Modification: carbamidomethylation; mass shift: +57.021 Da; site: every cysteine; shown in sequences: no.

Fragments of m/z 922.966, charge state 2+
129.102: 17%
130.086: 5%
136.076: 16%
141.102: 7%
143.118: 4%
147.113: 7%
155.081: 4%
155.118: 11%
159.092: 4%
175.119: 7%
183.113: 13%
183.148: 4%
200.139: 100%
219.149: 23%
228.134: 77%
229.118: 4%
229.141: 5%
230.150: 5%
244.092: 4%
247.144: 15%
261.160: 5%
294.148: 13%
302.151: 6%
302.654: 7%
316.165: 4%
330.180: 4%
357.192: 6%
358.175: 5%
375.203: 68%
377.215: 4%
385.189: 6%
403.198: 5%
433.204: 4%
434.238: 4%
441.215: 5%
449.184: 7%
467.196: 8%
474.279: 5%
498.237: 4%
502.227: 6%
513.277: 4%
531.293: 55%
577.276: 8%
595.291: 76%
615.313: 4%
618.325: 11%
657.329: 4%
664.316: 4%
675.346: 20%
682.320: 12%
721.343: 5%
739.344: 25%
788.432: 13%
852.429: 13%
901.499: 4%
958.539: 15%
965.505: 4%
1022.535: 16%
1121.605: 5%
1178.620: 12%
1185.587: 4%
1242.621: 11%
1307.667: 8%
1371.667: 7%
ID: NIFVEGYGLLGSPGFM[Oxidation]K
P(correct): 0.99
Could also be: -
Backbone bonds with an ion: 15 of 16
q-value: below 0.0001
From protein: Aldo keto reductase family 1 member B4 (EmuJ_000156300, A0A087VZT1)
Protein positions: 58-74
Protein's organism: Echinococcus multilocularis
Neutral mass: 1843.917 Da
Order taken from the database: N1-I2
Annotation: 129.102: y1-H2O, 130.086: y1-NH3, 136.076: imm(Y), 147.113: y1, 155.081: int PG, 200.139: a2, 219.149: int FV-CO, 228.134: b2, 229.118: int VE, 230.150: y2-CH4SO, 247.144: int FV, 261.160: int IF, 294.148: y2, 302.151: int PGF, 357.192: b3-H2O, 358.175: b3-NH3, 375.203: b3, 434.238: y4-CH4SO, 441.215: y3, 449.184: int PGFM[Oxidation], 498.237: y4, 531.293: y5-CH4SO, 595.291: y5, 618.325: y6-CH4SO, 664.316: y6-H2O, 675.346: y7-CH4SO, 682.320: y6, 739.344: y7, 788.432: y8-CH4SO, 852.429: y8, 958.539: y10-CH4SO, 965.505: y9, 1022.535: y10, 1121.605: y11-CH4SO, 1178.620: y12-CH4SO, 1185.587: y11, 1242.621: y12, 1307.667: y13-CH4SO, 1371.667: y13

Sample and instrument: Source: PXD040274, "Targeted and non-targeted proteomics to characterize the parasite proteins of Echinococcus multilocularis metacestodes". Sample origin: Echinococcus multilocularis. Sample conditions: material: metacestode vesicle tissue; method: nanoLC C18, Q Exactive, data-dependent label-free. Protein digestion was performed with trypsin. Ions fragmented via HCD.